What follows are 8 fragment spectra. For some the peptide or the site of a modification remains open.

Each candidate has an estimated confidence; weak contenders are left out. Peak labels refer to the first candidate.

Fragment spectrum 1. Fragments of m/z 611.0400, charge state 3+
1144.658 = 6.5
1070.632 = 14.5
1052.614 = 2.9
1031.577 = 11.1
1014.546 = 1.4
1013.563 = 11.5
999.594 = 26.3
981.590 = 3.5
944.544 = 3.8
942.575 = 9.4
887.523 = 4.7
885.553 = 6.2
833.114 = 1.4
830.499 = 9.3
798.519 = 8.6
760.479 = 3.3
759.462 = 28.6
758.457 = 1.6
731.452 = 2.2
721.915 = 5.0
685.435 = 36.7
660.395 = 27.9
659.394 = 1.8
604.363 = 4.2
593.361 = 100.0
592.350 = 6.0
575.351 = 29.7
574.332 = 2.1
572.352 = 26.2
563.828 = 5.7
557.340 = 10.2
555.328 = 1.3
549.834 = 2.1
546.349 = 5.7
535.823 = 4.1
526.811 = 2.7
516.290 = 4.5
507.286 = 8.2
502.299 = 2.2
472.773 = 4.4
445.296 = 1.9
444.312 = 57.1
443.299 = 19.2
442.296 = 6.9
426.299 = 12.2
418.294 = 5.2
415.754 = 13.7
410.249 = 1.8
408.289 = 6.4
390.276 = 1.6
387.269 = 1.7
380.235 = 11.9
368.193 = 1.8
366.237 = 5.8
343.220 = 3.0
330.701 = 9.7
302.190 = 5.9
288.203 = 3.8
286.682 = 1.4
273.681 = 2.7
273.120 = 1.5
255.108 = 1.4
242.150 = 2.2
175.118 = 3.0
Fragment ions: y(1) 175.118; internal LQ 242.150; internal AGGS 273.120; y(5)++ 286.682; y(2) 288.203; y(6)++ 343.220; y(3) 387.269; b(1) 418.294; y(11)-H2O++ 526.811; y(11)++ 535.823; b(2) 546.349; y(5)-NH3 555.328; y(5) 572.352; parent-H2O+++ 604.363; b(4) 660.395; y(6) 685.435; b(5) 759.462; y(7) 798.519; b(6) 830.499; y(8) 885.553; b(7) 887.523; y(9) 942.575; b(8) 944.544; y(10)-H2O 981.590; y(10) 999.594; b(9)-H2O 1013.563; b(9)-NH3 1014.546; b(9) 1031.577; y(11)-H2O 1052.614; y(11) 1070.632; b(10) 1144.658
Peptide matches: {"(itraq8)-LQGGVAGGSILQGVLR isolated at M+2": "99%"}
Molecular formula: C73[13C]7H141N24[15N]O23 | Protein match: protein-synthesizing GTPase (PHATRDRAFT_42307, B7GB16)

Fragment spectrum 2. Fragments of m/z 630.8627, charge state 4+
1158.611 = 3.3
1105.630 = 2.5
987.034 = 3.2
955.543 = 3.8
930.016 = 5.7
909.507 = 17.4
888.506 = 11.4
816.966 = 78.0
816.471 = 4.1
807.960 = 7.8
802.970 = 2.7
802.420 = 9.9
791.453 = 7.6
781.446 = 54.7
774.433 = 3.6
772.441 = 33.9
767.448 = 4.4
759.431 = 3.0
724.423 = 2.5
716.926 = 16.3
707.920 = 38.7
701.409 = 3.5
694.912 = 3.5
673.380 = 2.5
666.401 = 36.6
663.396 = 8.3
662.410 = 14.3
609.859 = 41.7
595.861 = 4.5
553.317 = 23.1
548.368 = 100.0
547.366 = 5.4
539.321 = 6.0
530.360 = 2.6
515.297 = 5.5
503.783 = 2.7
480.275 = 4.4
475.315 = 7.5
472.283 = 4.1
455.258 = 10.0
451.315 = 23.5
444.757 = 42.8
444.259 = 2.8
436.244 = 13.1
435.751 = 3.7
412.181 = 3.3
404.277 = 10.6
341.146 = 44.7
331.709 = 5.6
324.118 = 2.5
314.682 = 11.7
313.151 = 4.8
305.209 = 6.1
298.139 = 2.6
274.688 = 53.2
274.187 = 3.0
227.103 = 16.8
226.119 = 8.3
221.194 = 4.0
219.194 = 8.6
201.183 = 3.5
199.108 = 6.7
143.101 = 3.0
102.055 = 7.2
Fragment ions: imm(E) 102.055; internal PE-CO 199.108; internal PE 227.103; y(2)++ 274.688; internal APE 298.139; cleaved tag 305.209; y(3)++ 331.709; internal PQ(deam)N 341.146; b(1) 404.277; internal APQ(deam)N 412.181; y(5)-NH3++ 436.244; y(5)++ 444.757; y(1) 451.315; b(6)++ 455.258; b(2) 475.315; y(6)++ 480.275; b(7)++ 503.783; y(2)-H2O 530.360; y(2) 548.368; b(8)++ 553.317; b(9)++ 609.859; y(3) 662.410; b(10)++ 666.401; b(4) 701.409; b(11)-H2O++ 707.920; b(11)++ 716.926; b(5) 772.441; y(4)-NH3 774.433; b(12)++ 781.446; y(4) 791.453; b(13)-H2O++ 807.960; b(13)++ 816.966; y(5) 888.506; b(6) 909.507; b(15)++ 930.016; b(16)++ 987.034; b(8) 1105.630
Peptide matches: {"(itraq8)-VAPEAHPVLLTEAPQ(deam)NPK(itraq8)": "85%", "(itraq8)-VAPEAHPVLLTEAPQN(deam)PK(itraq8)": "10%"}
Molecular formula: C100[13C]14H186N28[15N]2O33 | Precursor mass error: +0.3 ppm

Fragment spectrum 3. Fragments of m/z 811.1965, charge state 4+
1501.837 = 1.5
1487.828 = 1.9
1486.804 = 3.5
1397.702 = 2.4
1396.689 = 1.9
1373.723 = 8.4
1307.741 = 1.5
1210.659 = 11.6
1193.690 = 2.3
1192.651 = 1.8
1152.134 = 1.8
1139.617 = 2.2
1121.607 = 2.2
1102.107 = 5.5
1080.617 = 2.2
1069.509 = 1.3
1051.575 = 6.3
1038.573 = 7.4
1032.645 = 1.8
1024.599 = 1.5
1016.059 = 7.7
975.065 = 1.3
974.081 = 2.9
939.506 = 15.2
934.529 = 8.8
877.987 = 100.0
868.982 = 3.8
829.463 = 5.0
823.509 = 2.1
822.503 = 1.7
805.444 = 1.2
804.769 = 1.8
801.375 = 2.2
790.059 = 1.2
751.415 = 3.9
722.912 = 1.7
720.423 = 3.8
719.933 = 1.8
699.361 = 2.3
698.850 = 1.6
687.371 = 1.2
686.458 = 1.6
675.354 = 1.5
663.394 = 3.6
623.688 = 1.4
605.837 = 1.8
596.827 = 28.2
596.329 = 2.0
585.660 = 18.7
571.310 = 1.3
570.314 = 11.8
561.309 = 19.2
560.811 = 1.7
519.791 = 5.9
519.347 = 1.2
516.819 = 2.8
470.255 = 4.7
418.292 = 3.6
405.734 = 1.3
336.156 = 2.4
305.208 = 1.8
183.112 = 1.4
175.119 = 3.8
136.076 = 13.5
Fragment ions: imm(Y) 136.076; y(1) 175.119; internal TAY 336.156; b(1) 418.292; b(2) 519.347; y(16)+++ 585.660; b(4) 663.394; y(6) 686.458; y(12)++ 722.912; y(13)++ 751.415; y(7) 823.509; y(15)++ 829.463; y(16)-H2O++ 868.982; y(16)++ 877.987; y(17)++ 934.529; b(6) 939.506; y(18)++ 1016.059; b(7) 1038.573; y(19)++ 1051.575; y(9) 1080.617; y(20)++ 1102.107; b(8)-H2O 1121.607; b(8) 1139.617; b(9)-H2O 1192.651; y(10) 1193.690; b(9) 1210.659; y(11) 1307.741; b(10) 1373.723; b(11) 1486.804; y(13) 1501.837
Peptide matches: {"(itraq8)-LTSGFEVTAYIPGVGHNLQEHSVVLIR isolated at M+1": "99%"}
Molecular formula: C140[13C]7H234N39[15N]O42 | Protein match: Small ribosomal subunit protein uS12c (rps12, A0T0K4)

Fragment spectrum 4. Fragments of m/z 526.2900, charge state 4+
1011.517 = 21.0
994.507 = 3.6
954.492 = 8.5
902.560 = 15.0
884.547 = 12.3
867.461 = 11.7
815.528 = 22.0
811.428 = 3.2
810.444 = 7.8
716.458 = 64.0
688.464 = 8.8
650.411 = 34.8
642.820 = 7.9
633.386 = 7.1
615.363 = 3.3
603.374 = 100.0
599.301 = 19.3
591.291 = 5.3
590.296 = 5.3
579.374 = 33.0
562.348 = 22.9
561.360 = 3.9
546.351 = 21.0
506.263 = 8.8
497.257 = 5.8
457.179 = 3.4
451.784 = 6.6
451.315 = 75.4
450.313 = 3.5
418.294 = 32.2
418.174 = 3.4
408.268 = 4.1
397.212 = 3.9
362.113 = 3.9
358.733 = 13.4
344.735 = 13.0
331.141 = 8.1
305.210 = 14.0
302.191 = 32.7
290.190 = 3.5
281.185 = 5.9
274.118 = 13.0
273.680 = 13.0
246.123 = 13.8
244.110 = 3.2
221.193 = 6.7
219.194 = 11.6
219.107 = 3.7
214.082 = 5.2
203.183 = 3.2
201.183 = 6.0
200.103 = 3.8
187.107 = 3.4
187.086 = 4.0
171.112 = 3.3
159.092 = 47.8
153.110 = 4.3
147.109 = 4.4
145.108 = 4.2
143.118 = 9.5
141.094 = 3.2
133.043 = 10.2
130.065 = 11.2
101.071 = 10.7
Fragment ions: imm(Q) 101.071; imm(C(cam)) 133.043; internal GI-CO 143.118; imm(W) 159.092; internal GI 171.112; internal VS 187.107; internal AQ 200.103; internal SW-CO 246.123; internal SW 274.118; y(2)++ 290.190; cleaved tag 305.210; internal SWG 331.141; internal GSGC(cam) 362.113; y(4)-NH3++ 397.212; b(1) 418.294; y(1) 451.315; y(7)-H2O++ 497.257; y(7)++ 506.263; b(2) 546.351; y(2)-H2O 561.360; y(2)-NH3 562.348; y(2) 579.374; y(8)-H2O++ 590.296; y(8)++ 599.301; b(3) 603.374; y(3)-NH3 633.386; y(9)++ 642.820; y(3) 650.411; a(4) 688.464; b(4) 716.458; y(4) 810.444; b(5) 815.528; y(5) 867.461; b(6)-H2O 884.547; b(6) 902.560; y(6) 954.492; y(7) 1011.517
Peptide matches: {"(itraq8)-LQGIVSWGSGC(cam)AQK(itraq8) isolated at M+3": "99%"}
Molecular formula: C78[13C]14H151N25[15N]2O26S | Protein match: Serine protease 1 (PRSS1, P00760)

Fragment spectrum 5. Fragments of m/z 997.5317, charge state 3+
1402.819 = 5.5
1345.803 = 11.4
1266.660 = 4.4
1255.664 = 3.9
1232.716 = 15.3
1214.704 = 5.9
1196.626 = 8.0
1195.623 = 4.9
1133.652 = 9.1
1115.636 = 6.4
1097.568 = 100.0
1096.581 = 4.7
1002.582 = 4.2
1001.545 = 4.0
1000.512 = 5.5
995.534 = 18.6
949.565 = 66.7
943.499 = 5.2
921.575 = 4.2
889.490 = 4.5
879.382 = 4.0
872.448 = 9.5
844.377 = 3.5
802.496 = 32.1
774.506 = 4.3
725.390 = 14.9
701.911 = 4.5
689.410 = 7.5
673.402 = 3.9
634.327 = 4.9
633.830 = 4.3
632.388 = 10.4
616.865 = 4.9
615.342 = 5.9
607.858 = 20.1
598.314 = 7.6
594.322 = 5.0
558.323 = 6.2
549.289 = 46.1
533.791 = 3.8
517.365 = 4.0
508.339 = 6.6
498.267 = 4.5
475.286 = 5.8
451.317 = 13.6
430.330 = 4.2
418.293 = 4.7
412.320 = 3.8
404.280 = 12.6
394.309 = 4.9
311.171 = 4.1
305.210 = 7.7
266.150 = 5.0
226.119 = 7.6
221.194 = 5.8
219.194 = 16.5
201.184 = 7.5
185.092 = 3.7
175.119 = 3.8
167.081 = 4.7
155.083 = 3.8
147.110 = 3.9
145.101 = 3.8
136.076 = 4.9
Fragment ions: internal PG 155.083; internal PS-H2O 167.081; internal PS 185.092; internal PGA 226.119; cleaved tag 305.210; b(1) 404.280; y(1) 451.317; y(2) 508.339; b(2) 517.365; y(8)++ 549.289; b(3) 632.388; b(4) 689.410; y(4) 725.390; a(5) 774.506; b(5) 802.496; y(5) 872.448; a(6) 921.575; y(6) 943.499; b(6) 949.565; y(7) 1000.512; y(8) 1097.568; b(8)-H2O 1115.636; b(8) 1133.652; y(9) 1196.626; b(9)-H2O 1214.704; b(9) 1232.716; b(10) 1345.803; b(11) 1402.819
Peptide matches: {"(itraq8)-VIDGLFPSVLGGTC(cam)AVPGAFGC(cam)GK(itraq8) isolated at M+3": "99%"}
Molecular formula: C120[13C]14H215N33[15N]2O37S2 | Protein match: H(+)-transporting two-sector ATPase (PTTT1_LOCUS9686, A0A8J9X105)

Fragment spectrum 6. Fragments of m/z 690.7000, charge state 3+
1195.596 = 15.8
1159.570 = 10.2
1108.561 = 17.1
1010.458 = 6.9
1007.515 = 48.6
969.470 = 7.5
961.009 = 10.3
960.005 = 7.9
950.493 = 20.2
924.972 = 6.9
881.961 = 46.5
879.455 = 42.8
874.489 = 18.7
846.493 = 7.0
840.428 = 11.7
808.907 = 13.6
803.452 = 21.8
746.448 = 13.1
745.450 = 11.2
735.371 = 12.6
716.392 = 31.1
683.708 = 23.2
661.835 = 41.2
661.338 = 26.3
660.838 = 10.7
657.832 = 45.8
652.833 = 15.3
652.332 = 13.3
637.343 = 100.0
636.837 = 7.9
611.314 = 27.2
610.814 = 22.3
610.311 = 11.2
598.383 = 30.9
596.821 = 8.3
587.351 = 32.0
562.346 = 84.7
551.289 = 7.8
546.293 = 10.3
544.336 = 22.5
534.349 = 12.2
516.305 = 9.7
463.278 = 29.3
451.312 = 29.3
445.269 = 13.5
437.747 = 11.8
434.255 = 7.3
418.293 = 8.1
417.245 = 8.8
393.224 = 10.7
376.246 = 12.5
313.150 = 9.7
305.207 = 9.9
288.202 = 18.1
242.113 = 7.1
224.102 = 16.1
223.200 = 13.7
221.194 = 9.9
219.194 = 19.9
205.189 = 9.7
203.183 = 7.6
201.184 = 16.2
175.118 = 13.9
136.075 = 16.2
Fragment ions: imm(Y) 136.075; y(1) 175.118; internal PSG-H2O 224.102; internal PSG 242.113; y(2) 288.202; internal PSGA 313.150; b(1) 376.246; y(3) 417.245; b(2)-H2O 445.269; b(2) 463.278; y(4) 516.305; a(3) 534.349; b(3)-H2O 544.336; b(3) 562.346; y(5) 587.351; y(6) 716.392; b(6) 803.452; a(7) 846.493; b(7) 874.489; y(7) 879.455; y(8) 950.493; y(9) 1007.515; y(10) 1108.561; y(11) 1195.596
Peptide matches: {"(itraq8)-ASVPSGASTGAYEAVELR isolated at M+1": "99%"}
Molecular formula: C82[13C]7H145N24[15N]O31 | Protein match: phosphopyruvate hydratase (Q5WQL9)

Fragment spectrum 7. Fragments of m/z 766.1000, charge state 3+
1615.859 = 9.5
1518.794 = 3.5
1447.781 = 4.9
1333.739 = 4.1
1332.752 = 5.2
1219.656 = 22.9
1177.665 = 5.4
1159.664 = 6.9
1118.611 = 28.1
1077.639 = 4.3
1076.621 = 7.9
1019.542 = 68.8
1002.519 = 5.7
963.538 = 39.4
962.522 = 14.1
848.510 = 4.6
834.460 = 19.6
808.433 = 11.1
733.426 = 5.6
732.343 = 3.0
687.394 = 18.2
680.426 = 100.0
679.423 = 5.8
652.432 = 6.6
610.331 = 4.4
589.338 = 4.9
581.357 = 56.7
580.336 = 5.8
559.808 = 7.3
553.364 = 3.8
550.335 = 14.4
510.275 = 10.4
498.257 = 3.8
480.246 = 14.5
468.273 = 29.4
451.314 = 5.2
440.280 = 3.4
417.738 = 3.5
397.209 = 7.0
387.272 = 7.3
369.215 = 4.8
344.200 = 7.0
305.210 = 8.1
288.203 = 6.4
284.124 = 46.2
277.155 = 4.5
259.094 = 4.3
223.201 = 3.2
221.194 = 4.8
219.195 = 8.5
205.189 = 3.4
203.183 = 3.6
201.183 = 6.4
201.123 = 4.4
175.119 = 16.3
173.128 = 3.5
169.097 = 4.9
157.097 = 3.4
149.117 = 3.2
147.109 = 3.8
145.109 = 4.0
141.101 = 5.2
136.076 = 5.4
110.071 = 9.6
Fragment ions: imm(H) 110.071; imm(Y) 136.076; internal PA-CO 141.101; internal VG 157.097; internal PA 169.097; internal TV-CO 173.128; y(1) 175.119; internal TV 201.123; internal PAD 284.124; y(2) 288.203; cleaved tag 305.210; y(5)++ 344.200; y(3) 387.272; internal PADL 397.209; y(6)++ 417.738; a(1) 440.280; b(1) 468.273; internal PADLT 498.257; y(8)++ 510.275; y(4) 550.335; a(2) 553.364; y(9)++ 559.808; b(2) 581.357; y(10)++ 610.331; a(3) 652.432; b(3) 680.426; y(5) 687.394; y(14)++ 808.433; y(6) 834.460; b(5) 848.510; y(7) 962.522; b(6) 963.538; y(8)-NH3 1002.519; y(8) 1019.542; b(7) 1076.621; y(9) 1118.611; b(8)-H2O 1159.664; b(8) 1177.665; y(10) 1219.656; y(11) 1332.752; y(12) 1447.781; y(13) 1518.794; y(14) 1615.859
Peptide matches: {"(itraq8)-YLVPADLTVGQFHYVIR isolated at M+1": "99%"}
Molecular formula: C102[13C]7H167N26[15N]O27 | Protein match: Autophagy-related protein (PHATRDRAFT_50303, B7GDM5)

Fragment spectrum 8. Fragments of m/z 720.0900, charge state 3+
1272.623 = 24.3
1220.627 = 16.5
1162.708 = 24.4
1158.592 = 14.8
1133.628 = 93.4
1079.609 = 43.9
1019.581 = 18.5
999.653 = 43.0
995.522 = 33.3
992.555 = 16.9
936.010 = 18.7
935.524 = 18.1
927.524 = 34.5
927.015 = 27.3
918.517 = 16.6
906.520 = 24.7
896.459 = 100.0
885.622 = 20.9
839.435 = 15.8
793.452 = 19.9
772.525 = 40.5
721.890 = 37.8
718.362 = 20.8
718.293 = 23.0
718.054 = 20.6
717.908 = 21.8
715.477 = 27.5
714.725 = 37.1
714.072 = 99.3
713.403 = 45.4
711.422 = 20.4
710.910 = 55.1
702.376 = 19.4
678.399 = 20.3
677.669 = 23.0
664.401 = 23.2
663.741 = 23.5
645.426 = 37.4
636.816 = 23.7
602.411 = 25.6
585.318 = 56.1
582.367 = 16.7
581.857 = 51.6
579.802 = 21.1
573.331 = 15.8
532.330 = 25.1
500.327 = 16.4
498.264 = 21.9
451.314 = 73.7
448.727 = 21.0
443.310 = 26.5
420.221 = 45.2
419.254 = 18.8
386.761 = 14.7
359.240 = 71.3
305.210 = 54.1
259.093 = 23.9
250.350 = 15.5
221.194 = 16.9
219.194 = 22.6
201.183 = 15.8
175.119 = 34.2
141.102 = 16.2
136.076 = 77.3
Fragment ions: imm(Y) 136.076; y(1) 175.119; cleaved tag 305.210; y(7)++ 420.221; y(8)++ 448.727; y(9)++ 498.264; y(5) 573.331; y(10)++ 579.802; b(3) 602.411; y(11)++ 636.816; y(6) 702.376; parent-NH3+++ 714.072; b(5) 772.525; y(7) 839.435; b(6) 885.622; y(8) 896.459; b(15)-NH3++ 927.015; b(15)-NH3++ isotope 927.524; b(15)++ 935.524; y(9) 995.522; b(7) 999.653; y(10) 1158.592; b(8) 1162.708; y(11) 1272.623
Peptide matches: {"(itraq8)-ALLIGINYVGHEQ(deam)GVLR isolated at M+1": "55%"}

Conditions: Sampled organism(s): Phaeodactylum tricornutum. Peptides were produced with trypsin as the protease. The spectra were recorded on LTQ Orbitrap Velos.